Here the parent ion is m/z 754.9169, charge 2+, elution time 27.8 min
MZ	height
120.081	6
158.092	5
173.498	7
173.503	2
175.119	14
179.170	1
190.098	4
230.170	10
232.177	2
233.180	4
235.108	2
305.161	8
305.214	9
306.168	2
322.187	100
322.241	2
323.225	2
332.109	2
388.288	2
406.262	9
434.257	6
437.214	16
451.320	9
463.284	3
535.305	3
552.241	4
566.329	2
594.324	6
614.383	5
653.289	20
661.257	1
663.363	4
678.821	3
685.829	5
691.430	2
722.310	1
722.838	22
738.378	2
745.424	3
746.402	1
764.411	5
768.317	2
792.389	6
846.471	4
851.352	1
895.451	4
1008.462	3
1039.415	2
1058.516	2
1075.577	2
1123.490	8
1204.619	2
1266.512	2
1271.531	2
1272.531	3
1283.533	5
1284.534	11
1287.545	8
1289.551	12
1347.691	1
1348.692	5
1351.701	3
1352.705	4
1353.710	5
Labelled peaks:
305.214 tag ion
406.262 a1
434.257 b1
451.320 y1
535.305 b2
614.383 y2
663.363 b3
745.424 y3
746.402 prec-NH3^2
764.411 b4
846.471 y4
895.451 b5
1058.516 b6
1075.577 y6
Match: (tmtpro)-ETQTMYK(tmtpro)
Estimated confidence: 90%
Mods: a TMTpro tag on the N-terminus and a TMTpro tag on K7 | Chemical formula: C54[13C]14H111N11[15N]4O20S | Calculated mass: 1507.8202 Da | Error: -0.6 ppm | Explained intensity: 16% | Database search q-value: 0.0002 | Observed mass: 1507.819 Da | Order not shown by the fragments: none

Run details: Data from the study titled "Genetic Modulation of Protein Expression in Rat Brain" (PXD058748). This one is from Rattus norvegicus. Experimental condition: material: whole brain. Enzyme used for proteolysis: trypsin. Spectra were acquired by HCD fragmentation; the instrument was Orbitrap Fusion.